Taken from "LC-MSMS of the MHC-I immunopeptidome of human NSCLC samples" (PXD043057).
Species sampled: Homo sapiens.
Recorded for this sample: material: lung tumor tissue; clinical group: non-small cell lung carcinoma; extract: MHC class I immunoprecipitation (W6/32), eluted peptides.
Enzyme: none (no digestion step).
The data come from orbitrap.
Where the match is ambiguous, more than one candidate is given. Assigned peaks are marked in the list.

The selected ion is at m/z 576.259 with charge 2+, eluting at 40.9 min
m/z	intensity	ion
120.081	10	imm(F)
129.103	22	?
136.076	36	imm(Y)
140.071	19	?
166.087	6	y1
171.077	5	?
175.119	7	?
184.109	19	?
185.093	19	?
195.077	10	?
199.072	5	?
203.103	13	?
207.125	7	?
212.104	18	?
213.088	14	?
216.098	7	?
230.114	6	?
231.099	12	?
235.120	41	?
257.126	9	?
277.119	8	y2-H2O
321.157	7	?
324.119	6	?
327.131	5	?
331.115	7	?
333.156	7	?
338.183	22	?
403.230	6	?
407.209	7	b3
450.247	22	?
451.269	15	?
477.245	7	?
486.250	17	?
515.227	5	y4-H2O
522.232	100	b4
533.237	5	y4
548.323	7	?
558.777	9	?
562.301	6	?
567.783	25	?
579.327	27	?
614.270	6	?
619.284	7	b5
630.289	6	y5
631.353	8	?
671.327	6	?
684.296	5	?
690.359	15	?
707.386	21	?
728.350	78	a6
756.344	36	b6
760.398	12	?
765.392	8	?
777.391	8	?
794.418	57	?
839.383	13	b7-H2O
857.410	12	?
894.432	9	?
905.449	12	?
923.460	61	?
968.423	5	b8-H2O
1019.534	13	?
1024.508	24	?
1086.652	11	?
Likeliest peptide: YSRDPHTEF
Chance of being right: 99%
PTMs: none; Chemical formula: C51H70N14O17; Intensity explained: 31%; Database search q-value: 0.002; From protein: Collagen alpha-1(XII) chain (COL12A1, Q99715); Residues: 484-492; Species: Homo sapiens; Measured neutral mass: 1150.503 Da